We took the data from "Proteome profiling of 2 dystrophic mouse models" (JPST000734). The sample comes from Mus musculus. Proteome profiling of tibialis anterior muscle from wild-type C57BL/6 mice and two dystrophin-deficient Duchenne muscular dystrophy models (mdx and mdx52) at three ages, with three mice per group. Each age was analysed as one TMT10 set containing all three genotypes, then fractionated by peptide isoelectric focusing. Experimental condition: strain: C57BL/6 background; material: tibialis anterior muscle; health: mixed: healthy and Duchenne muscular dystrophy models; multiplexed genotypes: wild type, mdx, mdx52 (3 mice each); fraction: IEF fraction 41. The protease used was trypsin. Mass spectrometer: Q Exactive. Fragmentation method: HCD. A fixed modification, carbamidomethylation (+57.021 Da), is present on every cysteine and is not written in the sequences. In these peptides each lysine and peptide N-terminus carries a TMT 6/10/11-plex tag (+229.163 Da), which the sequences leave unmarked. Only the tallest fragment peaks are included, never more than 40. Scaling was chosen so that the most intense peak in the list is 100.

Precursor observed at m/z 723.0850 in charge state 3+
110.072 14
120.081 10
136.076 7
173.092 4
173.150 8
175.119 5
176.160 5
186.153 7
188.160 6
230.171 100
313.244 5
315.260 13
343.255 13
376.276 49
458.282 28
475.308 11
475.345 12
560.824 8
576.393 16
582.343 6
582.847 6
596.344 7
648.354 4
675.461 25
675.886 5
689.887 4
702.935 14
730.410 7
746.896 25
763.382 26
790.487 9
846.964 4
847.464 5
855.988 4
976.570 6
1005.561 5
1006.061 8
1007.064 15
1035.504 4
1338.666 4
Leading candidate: LDW[+3.9949]DKAWDVTVK (confidence 0.90)
Precursor error: +1.8 ppm | Matched intensity: 70% | Backbone bonds with an ion: 11 of 11 | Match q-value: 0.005 | Protein match: Glycogen phosphorylase, muscle form (Pygm, Q9WUB3) | Position in protein: 360-371 | Organism: Mus musculus | Residues the ladder does not order: none
Peak annotations:
- cleaved tag, 230.171
- a1, 315.260
- b1, 343.255
- y1, 376.276
- b2, 458.282
- y2, 475.345
- b5^2, 560.824
- y3, 576.393
- b6^2, 596.344
- b3, 648.354
- y4, 675.461
- y8^2, 702.935
- internal DKAW, 730.410
- b8^2, 746.896
- b4, 763.382
- y5, 790.487
- y6, 976.570